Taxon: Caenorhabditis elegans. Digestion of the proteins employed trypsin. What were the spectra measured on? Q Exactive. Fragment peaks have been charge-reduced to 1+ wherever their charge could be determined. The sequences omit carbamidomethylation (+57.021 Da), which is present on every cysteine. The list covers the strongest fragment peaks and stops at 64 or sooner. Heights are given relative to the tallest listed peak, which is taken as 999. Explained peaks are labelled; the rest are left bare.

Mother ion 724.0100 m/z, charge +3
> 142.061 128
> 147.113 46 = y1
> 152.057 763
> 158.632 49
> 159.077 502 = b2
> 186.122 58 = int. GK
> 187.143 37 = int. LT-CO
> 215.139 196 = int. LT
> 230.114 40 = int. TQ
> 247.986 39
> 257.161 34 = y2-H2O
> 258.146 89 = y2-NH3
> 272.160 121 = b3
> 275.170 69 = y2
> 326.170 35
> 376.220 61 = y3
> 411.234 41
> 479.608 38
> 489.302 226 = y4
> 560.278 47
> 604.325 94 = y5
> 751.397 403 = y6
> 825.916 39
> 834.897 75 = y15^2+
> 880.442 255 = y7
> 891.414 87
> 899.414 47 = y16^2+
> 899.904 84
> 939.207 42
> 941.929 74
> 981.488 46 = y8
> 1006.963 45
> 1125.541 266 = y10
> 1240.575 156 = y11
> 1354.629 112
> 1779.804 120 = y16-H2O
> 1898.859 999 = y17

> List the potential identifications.
SALTEEGKNN[Deamidated]GSTEFDLTQK
Reliability: probable

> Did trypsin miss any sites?
Cleavage did not occur after K8; the total is 1.

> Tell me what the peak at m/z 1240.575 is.
m/z 1240.575 is assigned as y11, that is, the last 11 residues (NGSTEFDLTQK), charge 1+.

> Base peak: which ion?
Identity of m/z 1898.859: y17 - the last 17 residues (TEEGKNNGSTEFDLTQK), charge 1+.